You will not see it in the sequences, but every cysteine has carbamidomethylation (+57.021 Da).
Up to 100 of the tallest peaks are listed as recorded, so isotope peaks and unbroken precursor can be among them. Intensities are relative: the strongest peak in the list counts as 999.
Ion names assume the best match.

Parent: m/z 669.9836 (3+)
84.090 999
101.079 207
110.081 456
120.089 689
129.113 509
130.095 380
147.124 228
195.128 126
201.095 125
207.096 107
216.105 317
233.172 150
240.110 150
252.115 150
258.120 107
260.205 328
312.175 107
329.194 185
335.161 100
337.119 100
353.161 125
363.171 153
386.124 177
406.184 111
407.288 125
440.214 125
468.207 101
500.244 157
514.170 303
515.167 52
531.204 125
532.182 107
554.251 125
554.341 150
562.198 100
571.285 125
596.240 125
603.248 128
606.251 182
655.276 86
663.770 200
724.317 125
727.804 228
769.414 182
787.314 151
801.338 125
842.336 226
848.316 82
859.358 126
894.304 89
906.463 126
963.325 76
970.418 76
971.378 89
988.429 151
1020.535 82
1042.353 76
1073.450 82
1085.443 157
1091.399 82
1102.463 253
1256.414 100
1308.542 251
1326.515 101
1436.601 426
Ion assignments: 554.341 y4, 769.414 y6, 1020.535 y8, 571.285 b5, 859.358 b7, 988.429 b8, 1102.463 b9, 663.770 b11++, 727.804 b12++, 801.338 b13++, 440.214 b4-NH3, 554.251 b5-NH3, 842.336 b7-NH3, 970.418 b8-H2O, 971.378 b8-NH3, 1085.443 b9-NH3, 1308.542 b11-H2O, 655.276 b11-NH3++, 1436.601 b12-H2O, 532.182 internal-EQNC
Call: KAEQNCQENHSQFFIK, 0.99
PTMs: only the fixed ones
Precursor mass error: +1.1 ppm
Precursor neutral mass: 2006.929 Da

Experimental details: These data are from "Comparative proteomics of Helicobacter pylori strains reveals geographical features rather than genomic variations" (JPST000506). Sample details: organism: Helicobacter pylori. The protease used was trypsin.